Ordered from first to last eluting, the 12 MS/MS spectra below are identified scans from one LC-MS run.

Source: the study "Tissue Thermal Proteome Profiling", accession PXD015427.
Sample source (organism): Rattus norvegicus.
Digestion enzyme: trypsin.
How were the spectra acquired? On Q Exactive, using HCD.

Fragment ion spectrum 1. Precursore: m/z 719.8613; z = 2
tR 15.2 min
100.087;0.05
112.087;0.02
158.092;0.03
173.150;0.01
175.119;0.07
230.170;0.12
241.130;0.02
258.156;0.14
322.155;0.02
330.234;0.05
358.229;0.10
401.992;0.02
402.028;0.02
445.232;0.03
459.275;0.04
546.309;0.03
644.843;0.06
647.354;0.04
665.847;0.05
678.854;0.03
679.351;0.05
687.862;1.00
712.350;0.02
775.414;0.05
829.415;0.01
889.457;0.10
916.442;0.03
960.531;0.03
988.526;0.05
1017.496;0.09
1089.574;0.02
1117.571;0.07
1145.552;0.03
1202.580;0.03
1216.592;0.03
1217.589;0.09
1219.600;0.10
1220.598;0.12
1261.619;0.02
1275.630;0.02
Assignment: (+229.16)-QTSTQNVEM(+15.99)R
Estimated confidence: secure
Chemical formula: C54[13C]4H100N17[15N]O22S | Theoretical neutral mass: 1437.7085 Da | Matched intensity: 72%
Ion assignments: 112.087 R-NH3 immonium, 158.092 y1-NH3, 175.119 y1, 230.170 whole tag, 258.156 y2-CH4SO, 322.155 y2, 330.234 a1, 358.229 b1, 459.275 b2, 546.309 b3, 647.354 b4, 687.862 prec-CH4SO^2+, 775.414 b5, 829.415 y7-CH4SO, 889.457 b6, 916.442 y8-CH4SO, 960.531 a7, 988.526 b7, 1017.496 y9-CH4SO, 1089.574 a8, 1117.571 b8

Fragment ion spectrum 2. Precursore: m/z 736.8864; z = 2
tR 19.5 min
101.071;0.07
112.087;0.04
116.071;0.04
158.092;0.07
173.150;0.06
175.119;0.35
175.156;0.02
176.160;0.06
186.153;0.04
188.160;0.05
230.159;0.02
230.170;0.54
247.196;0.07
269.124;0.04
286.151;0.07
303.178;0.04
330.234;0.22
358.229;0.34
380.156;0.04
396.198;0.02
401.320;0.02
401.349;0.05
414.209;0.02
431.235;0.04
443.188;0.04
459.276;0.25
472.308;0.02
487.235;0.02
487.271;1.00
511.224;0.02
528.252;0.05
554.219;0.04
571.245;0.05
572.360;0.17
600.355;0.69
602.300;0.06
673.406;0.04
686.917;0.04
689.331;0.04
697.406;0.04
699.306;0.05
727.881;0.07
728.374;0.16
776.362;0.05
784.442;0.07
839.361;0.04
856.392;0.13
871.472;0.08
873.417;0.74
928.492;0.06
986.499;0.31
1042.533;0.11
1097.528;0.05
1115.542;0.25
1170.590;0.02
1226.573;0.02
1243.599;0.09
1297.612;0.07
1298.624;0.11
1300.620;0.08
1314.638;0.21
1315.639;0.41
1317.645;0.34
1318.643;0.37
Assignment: (+229.16)-QELPSSGNQQR
Estimated confidence: secure
Chemical formula: C57[13C]4H102N19[15N]O22 | Theoretical neutral mass: 1471.7582 Da | Matched intensity: 72% | From protein: Nestin (Nes, P21263)
Ion assignments: 101.071 Q immonium, 112.087 R-NH3 immonium, 158.092 y1-NH3, 175.119 y1, 230.170 whole tag, 286.151 y2-NH3, 303.178 y2, 330.234 a1, 358.229 b1, 414.209 y3-NH3, 431.235 y3, 443.188 internal-PSSGN, 459.276 a2, 487.271 b2, 528.252 y4-NH3, 571.245 internal-PSSGNQ, 572.360 a3, 600.355 b3, 602.300 y5, 689.331 y6, 697.406 b4, 727.881 prec-H2O^2+, 728.374 prec-NH3^2+, 776.362 y7, 784.442 b5, 856.392 y8-NH3, 871.472 b6, 873.417 y8, 928.492 b7, 986.499 y9, 1042.533 b8, 1097.528 y10-H2O, 1115.542 y10, 1170.590 b9

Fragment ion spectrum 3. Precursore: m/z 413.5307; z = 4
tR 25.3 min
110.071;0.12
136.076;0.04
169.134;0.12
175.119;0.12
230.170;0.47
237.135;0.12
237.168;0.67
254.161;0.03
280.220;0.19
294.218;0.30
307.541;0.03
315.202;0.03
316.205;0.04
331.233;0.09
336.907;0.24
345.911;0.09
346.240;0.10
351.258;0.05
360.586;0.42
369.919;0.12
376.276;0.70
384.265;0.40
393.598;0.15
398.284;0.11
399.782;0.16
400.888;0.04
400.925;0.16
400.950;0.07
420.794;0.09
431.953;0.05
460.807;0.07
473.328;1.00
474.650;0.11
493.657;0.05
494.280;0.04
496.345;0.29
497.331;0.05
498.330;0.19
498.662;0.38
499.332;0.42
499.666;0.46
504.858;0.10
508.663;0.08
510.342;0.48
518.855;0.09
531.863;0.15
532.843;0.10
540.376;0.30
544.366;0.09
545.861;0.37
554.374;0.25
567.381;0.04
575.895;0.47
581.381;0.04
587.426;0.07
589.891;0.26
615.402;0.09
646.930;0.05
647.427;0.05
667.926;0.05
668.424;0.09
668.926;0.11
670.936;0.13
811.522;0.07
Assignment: (+229.16)-K(+229.16)PRPVAAPK(+229.16)
Estimated confidence: secure
Chemical formula: C68[13C]12H138N17[15N]3O16 | Theoretical neutral mass: 1650.0913 Da | Matched intensity: 47%
Ion assignments: 230.170 whole tag, 237.168 y2^2+, 254.161 internal-PR, 294.218 b1^2+, 346.240 b5^3+, 369.919 b6^3+, 376.276 y1, 393.598 b7^3+, 420.794 b3^2+, 460.807 b4-NH3^2+, 473.328 y2, 510.342 b5-NH3^2+, 518.855 b5^2+, 532.843 y8^2+, 544.366 y3, 545.861 b6-NH3^2+, 554.374 b6^2+, 581.381 b7-NH3^2+, 587.426 b1, 589.891 b7^2+, 615.402 y4, 811.522 y6

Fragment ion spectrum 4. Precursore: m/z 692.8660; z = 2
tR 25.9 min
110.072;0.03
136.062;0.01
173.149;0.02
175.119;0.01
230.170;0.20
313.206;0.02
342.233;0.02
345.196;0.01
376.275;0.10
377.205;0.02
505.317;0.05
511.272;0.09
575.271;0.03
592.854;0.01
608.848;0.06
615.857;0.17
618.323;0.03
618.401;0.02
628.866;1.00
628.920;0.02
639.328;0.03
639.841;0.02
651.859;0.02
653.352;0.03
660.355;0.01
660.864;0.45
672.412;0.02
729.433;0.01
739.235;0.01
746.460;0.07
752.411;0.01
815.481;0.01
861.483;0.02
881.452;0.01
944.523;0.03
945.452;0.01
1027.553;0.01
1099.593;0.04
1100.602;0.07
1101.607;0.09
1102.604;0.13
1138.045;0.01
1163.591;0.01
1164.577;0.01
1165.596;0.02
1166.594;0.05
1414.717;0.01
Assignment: (+229.16)-M(+15.99)M(+15.99)DQIEK(+229.16)
Estimated confidence: probable
Chemical formula: C52[13C]8H103N11[15N]2O19S2 | Theoretical neutral mass: 1383.7144 Da | Matched intensity: 32% | From protein: RAB guanine nucleotide exchange factor 1 (Rabgef1, A0A8I6ABA8)
Ion assignments: 230.170 whole tag, 376.275 y1, 377.205 b1, 505.317 y2, 575.271 b3-CH4SO, 618.401 y3, 660.864 prec-CH4SO^2+, 729.433 y4-NH3, 746.460 y4, 861.483 y5, 944.523 y6-CH4SO, 945.452 b6-CH4SO

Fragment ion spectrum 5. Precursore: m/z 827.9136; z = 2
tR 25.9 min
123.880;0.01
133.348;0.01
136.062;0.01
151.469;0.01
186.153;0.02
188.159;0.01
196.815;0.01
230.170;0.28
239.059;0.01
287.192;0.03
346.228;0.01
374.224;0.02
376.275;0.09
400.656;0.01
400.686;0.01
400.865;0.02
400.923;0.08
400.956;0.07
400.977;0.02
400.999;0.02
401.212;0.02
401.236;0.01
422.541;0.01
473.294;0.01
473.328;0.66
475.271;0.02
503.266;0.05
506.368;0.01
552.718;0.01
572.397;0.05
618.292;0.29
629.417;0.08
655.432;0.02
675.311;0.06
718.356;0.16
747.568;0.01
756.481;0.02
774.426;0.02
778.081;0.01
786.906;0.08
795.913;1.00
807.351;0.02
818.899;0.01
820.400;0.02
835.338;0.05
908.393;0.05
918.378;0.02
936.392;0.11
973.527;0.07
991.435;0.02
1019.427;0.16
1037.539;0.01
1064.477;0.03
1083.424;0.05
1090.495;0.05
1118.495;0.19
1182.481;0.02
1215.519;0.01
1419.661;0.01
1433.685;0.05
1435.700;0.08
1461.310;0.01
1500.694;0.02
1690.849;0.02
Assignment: (+229.16)-GSEDGC(+57.02)TM(+15.99)VPK(+229.16)
Estimated confidence: secure
Chemical formula: C62[13C]8H117N15[15N]2O24S2 | Theoretical neutral mass: 1653.8108 Da | Matched intensity: 75% | From protein: Sphingomyelin phosphodiesterase 2 (Smpd2, Q9ET64)
Ion assignments: 230.170 whole tag, 287.192 b1, 346.228 a2, 374.224 b2, 376.275 y1, 473.328 y2, 475.271 a3, 503.266 b3, 572.397 y3, 618.292 b4, 655.432 y4-CH4SO, 675.311 b5, 756.481 y5-CH4SO, 795.913 prec-CH4SO^2+, 807.351 a6, 818.899 prec-H2O^2+, 835.338 b6, 908.393 a7, 918.378 b7-H2O, 936.392 b7, 973.527 y7-CH4SO, 1019.427 b8-CH4SO, 1037.539 y7, 1083.424 b8, 1118.495 b9-CH4SO

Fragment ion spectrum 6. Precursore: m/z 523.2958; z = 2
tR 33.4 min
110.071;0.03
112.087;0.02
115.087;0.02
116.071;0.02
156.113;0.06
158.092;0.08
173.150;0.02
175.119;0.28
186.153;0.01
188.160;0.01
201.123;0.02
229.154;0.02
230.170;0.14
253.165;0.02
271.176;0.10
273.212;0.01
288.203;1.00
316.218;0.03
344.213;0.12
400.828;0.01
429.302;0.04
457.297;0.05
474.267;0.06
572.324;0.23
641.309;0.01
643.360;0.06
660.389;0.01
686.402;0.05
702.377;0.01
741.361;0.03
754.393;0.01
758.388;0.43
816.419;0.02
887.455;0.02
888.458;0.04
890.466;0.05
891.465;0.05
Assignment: (+229.16)-NLDADLR
Estimated confidence: secure
Chemical formula: C41[13C]4H77N12[15N]O15 | Theoretical neutral mass: 1044.5767 Da | Matched intensity: 84%
Ion assignments: 112.087 R-NH3 immonium, 158.092 y1-NH3, 175.119 y1, 230.170 whole tag, 271.176 y2-NH3, 288.203 y2, 316.218 a1, 344.213 b1, 429.302 a2, 457.297 b2, 474.267 y4, 572.324 b3, 643.360 b4, 702.377 y6, 741.361 b5-NH3, 758.388 b5

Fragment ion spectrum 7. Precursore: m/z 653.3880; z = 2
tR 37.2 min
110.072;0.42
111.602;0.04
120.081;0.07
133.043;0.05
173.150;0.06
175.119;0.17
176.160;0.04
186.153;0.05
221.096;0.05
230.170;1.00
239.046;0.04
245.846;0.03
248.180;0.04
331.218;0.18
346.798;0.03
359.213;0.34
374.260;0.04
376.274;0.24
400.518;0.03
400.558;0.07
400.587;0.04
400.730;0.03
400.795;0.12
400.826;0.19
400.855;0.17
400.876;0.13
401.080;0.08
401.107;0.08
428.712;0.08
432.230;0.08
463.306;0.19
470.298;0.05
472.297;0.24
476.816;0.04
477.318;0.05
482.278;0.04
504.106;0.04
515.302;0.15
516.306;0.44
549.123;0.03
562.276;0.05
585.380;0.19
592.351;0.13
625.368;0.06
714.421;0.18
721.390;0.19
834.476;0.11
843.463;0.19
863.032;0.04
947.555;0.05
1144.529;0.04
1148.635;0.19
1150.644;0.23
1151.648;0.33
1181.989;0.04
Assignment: (+229.16)-ELIEESK(+229.16)
Estimated confidence: secure
Chemical formula: C52[13C]8H102N10[15N]2O19 | Theoretical neutral mass: 1304.7593 Da | Matched intensity: 45% | From protein: G-patch domain and KOW motifs-containing protein (Gpkow, G3V8Z3)
Ion assignments: 230.170 whole tag, 331.218 a1, 359.213 b1, 376.274 y1, 463.306 y2, 472.297 b2, 585.380 b3, 592.351 y3, 714.421 b4, 721.390 y4, 834.476 y5, 843.463 b5, 947.555 y6

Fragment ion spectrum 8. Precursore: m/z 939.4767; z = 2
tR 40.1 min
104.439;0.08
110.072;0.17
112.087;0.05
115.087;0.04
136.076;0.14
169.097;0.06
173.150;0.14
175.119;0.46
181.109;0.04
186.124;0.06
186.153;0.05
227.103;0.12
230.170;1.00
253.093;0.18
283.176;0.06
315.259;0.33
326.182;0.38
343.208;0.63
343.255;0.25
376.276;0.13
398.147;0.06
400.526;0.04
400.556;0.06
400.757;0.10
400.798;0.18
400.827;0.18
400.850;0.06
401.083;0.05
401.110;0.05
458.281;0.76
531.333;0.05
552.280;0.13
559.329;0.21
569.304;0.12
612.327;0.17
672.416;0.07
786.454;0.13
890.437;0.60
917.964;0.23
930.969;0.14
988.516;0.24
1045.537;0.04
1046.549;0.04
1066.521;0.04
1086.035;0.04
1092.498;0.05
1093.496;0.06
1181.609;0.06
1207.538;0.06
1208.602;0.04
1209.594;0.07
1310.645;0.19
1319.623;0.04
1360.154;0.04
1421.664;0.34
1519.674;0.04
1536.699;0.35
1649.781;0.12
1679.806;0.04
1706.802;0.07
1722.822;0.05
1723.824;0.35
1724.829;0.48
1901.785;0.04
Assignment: (+229.16)-IDTLNSDGYTPEPAR
Estimated confidence: secure
Chemical formula: C78[13C]4H129N20[15N]O29 | Theoretical neutral mass: 1876.9370 Da | Matched intensity: 58% | From protein: Tyrosine-protein kinase (Zap70, A0A0R4J8U1)
Ion assignments: 112.087 R-NH3 immonium, 136.076 Y immonium, 169.097 internal-PA, 175.119 y1, 227.103 internal-PE, 230.170 whole tag, 315.259 a1, 326.182 y3-NH3, 343.208 y3, 343.255 b1, 458.281 b2, 531.333 a3, 552.280 y5-NH3, 559.329 b3, 569.304 y5, 672.416 b4, 786.454 b5, 890.437 y8, 930.969 prec-NH3^2+, 988.516 b7, 1045.537 b8, 1046.549 b8 13C, 1092.498 y10, 1093.496 y10 13C, 1208.602 b9, 1319.623 y12

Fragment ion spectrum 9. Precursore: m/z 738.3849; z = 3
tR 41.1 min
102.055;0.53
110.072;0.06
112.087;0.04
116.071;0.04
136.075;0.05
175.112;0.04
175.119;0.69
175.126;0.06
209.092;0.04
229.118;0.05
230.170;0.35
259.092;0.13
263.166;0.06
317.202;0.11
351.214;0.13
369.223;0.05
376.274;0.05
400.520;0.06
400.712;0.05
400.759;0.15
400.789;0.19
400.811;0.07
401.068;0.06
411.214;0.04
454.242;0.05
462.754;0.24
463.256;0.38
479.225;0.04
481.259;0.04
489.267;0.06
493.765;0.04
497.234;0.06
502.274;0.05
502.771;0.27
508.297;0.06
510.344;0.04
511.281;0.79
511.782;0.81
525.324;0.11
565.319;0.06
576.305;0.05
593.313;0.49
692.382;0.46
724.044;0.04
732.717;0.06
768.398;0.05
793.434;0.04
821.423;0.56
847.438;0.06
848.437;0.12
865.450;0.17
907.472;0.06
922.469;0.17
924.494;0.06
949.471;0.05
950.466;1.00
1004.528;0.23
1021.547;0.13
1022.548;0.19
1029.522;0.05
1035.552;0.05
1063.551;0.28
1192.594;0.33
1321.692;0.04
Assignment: (+229.16)-SFEVEEIEPPNSTPPRR
Estimated confidence: secure
Chemical formula: C94[13C]4H154N25[15N]O32 | Theoretical neutral mass: 2212.1327 Da | Matched intensity: 77% | From protein: Septin-9 (Septin9, Q9QZR6)
Ion assignments: 102.055 E immonium, 112.087 R-NH3 immonium, 175.119 y1, 229.118 internal-EV, 230.170 whole tag, 259.092 internal-EE, 263.166 y4^2+, 317.202 b1, 351.214 internal-PPR, 454.242 y8-NH3^2+, 462.754 y8^2+, 497.234 internal-PPNST, 502.274 y9-H2O^2+, 502.771 y9-NH3^2+, 508.297 y4-NH3, 511.281 y9^2+, 511.782 y9^2+ 13C, 525.324 y4, 565.319 a3, 593.313 b3, 692.382 b4, 793.434 a5, 821.423 b5, 907.472 y8-NH3, 922.469 a6, 924.494 y8, 950.466 b6, 1004.528 y9-NH3, 1021.547 y9, 1035.552 a7, 1063.551 b7, 1192.594 b8

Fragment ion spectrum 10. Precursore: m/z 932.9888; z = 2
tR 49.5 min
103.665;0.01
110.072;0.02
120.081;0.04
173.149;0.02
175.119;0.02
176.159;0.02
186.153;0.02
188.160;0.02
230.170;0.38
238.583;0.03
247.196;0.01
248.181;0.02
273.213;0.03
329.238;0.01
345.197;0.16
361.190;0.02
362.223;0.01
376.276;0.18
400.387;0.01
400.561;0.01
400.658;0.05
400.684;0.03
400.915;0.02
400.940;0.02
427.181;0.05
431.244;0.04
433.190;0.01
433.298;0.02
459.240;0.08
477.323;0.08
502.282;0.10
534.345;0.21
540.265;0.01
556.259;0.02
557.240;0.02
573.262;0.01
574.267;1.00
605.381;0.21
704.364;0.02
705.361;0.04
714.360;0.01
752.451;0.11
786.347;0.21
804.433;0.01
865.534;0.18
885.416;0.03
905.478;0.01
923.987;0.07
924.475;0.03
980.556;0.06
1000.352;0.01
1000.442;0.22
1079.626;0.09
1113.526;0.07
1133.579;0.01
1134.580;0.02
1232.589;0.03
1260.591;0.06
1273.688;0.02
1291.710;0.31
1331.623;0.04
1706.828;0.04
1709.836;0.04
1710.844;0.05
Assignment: (+229.16)-DNDPDVDLFAGTK(+229.16)
Estimated confidence: secure
Chemical formula: C76[13C]8H131N17[15N]2O28 | Theoretical neutral mass: 1863.9620 Da | Matched intensity: 82%
Ion assignments: 120.081 F immonium, 230.170 whole tag, 345.197 b1, 376.276 y1, 427.181 internal-DPDV, 431.244 a2, 459.240 b2, 477.323 y2, 534.345 y3, 540.265 internal-PDVDL, 556.259 b3-H2O, 557.240 b3-NH3, 574.267 b3, 605.381 y4, 752.451 y5, 786.347 b5, 865.534 y6, 885.416 b6, 923.987 prec-H2O^2+, 924.475 prec-NH3^2+, 980.556 y7, 1000.442 b7, 1079.626 y8, 1113.526 b8, 1260.591 b9, 1273.688 y10-H2O, 1291.710 y10, 1331.623 b10

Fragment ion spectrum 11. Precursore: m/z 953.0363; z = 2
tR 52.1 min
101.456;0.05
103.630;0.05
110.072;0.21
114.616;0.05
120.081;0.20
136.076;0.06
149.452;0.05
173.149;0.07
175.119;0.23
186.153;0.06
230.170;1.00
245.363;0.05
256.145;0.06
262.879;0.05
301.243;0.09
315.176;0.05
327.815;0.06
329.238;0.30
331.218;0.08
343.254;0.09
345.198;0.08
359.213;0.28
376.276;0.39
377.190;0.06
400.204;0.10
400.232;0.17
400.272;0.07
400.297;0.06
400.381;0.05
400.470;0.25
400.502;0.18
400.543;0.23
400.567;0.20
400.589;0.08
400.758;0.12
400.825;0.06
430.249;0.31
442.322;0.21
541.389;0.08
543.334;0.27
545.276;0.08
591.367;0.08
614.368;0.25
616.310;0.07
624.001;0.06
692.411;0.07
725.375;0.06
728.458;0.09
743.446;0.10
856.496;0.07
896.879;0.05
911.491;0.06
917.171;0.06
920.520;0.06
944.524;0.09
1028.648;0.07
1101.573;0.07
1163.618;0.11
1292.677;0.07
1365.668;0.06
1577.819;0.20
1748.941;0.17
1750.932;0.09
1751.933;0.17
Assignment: (+229.16)-EALALEEDITSQK(+229.16)
Estimated confidence: secure
Chemical formula: C77[13C]8H143N17[15N]2O29 | Theoretical neutral mass: 1904.0508 Da | Matched intensity: 35%
Ion assignments: 230.170 whole tag, 331.218 a1, 359.213 b1, 376.276 y1, 430.249 b2, 543.334 b3, 591.367 y3, 614.368 b4, 692.411 y4, 856.496 b6, 920.520 y6, 944.524 prec-NH3^2+

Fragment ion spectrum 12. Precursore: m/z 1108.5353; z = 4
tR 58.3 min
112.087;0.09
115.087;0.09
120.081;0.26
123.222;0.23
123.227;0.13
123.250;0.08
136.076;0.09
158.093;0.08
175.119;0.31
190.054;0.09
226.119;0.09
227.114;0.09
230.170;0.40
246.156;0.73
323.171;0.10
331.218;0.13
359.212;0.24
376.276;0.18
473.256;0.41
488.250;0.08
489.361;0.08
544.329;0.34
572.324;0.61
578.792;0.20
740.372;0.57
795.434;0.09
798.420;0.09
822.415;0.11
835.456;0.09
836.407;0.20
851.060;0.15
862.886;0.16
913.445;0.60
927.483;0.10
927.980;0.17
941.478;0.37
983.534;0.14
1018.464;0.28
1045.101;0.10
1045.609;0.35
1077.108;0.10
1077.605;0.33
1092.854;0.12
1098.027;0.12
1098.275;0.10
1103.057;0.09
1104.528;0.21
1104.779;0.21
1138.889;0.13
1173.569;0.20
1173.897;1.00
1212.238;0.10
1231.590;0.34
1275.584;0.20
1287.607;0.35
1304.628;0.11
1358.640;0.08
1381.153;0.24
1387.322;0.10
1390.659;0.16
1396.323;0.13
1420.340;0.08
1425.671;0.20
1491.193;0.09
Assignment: (+229.16)-ENVPEDSRPPTGYPLPPQIFNESQYRGDYDAFFEAR
Estimated confidence: probable
Chemical formula: C197[13C]4H289N50[15N]O63 | Theoretical neutral mass: 4430.1083 Da | Matched intensity: 50%
Ion assignments: 112.087 R-NH3 immonium, 120.081 F immonium, 136.076 Y immonium, 158.093 y1-NH3, 175.119 y1, 226.119 internal-PQ, 230.170 whole tag, 246.156 y2, 323.171 internal-PPQ, 331.218 a1, 359.212 b1, 473.256 b2, 544.329 a3, 572.324 b3, 578.792 b8^2+, 740.372 y6, 798.420 b5, 836.407 b13^2+, 862.886 y14^2+, 913.445 b6, 941.478 b15^2+, 1018.464 y8, 1173.569 y30^3+, 1275.584 y21^2+